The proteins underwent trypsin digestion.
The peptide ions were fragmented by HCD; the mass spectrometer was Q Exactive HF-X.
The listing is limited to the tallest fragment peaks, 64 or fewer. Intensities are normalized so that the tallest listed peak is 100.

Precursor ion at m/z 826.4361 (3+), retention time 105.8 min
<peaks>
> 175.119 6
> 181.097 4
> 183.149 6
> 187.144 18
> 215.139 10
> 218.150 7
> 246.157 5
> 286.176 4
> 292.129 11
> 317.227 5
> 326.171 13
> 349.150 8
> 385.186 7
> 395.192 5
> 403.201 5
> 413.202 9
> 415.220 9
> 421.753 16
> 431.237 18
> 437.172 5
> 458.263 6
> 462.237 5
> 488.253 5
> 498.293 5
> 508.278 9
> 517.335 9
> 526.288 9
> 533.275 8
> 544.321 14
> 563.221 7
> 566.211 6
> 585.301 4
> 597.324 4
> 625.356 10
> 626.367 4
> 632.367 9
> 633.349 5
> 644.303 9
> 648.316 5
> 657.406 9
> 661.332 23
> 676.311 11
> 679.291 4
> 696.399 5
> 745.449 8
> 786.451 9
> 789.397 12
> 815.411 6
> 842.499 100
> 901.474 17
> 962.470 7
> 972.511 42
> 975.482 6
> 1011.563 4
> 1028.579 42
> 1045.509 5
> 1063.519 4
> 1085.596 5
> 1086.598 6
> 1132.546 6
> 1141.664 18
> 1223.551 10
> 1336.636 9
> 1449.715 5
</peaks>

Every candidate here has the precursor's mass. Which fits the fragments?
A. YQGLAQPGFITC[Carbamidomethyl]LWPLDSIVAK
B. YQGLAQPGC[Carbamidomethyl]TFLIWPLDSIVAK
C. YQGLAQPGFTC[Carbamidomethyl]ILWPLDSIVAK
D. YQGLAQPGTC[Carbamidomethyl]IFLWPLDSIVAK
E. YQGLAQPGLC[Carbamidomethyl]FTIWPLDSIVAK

Answer: C

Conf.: 99%
Fragment matches:
842.499	y8
1028.579	y9
661.332	b6
1141.664	y10
421.753	y8 2+
326.171	internal PLD
676.311	internal PGFTC[Carbamidomethyl]I
292.129	b2
625.356	internal PLDSIV
1223.551	b11
415.220	internal DSIV
632.367	y6
644.303	b6-NH3
526.288	internal PLDSI
413.202	internal PLDS
1336.636	b12
517.335	y5
349.150	b3
745.449	y7
533.275	b5
218.150	y2
962.470	b9
815.411	b8
488.253	internal TC[Carbamidomethyl]IL
462.237	b4
1449.715	b13
403.201	internal PGFT
1045.509	b10-H2O
1063.519	b10